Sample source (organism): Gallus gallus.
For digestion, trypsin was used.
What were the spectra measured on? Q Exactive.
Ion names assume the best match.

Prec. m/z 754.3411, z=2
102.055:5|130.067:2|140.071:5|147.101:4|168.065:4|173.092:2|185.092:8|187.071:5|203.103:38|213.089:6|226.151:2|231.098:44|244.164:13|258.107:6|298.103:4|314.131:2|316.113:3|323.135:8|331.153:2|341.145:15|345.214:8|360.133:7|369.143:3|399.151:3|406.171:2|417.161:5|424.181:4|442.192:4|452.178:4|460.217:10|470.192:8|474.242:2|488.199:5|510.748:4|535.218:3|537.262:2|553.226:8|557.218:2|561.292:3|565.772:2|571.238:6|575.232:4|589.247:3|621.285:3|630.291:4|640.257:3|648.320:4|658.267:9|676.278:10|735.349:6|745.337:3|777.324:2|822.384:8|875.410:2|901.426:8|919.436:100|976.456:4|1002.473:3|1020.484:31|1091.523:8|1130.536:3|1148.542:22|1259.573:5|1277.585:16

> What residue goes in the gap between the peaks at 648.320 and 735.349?
Subtraction gives 87.029, which matches the residue mass of serine (S) (87.032).

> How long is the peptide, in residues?
15 residues long.

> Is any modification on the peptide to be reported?
No reportable modification.

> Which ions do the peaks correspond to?
244.164 is y2 | 345.214 is y3 | 561.292 is y5 | 648.320 is y6 | 735.349 is y7 | 822.384 is y8 | 919.436 is y9 | 1020.484 is y10 | 510.748 is y10++ | 1091.523 is y11 | 1148.542 is y12 | 1277.585 is y13 | 231.098 is b2 | 417.161 is b4 | 488.199 is b5 | 589.247 is b6 | 901.426 is y9-H2O | 1002.473 is y10-H2O | 537.262 is y11-H2O++ | 1130.536 is y12-H2O | 565.772 is y12-H2O++ | 1259.573 is y13-H2O | 630.291 is y13-H2O++ | 213.089 is b2-H2O | 399.151 is b4-H2O | 470.192 is b5-H2O | 571.238 is b6-H2O | 203.103 is a2 | 745.337 is precursor-H2O++ | 173.092 is AT internal | 185.092 is PS internal | 187.071 is EG internal | 258.107 is EGA internal | 298.103 is EEG-H2O internal | 316.113 is EEG internal | 575.232 is PSSSSE internal | 102.055 is imm(E)

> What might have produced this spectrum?
TEEGATPSSSSETPK, 0.99

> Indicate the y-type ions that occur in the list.
y2, y3, y5, y6, y7, y8, y9, y10, y11, y12 and y13.

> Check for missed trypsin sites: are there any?
Zero missed sites.

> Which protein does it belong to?
Myristoylated alanine-rich C-kinase substrate (MARCKS, P16527), residues 103 to 117.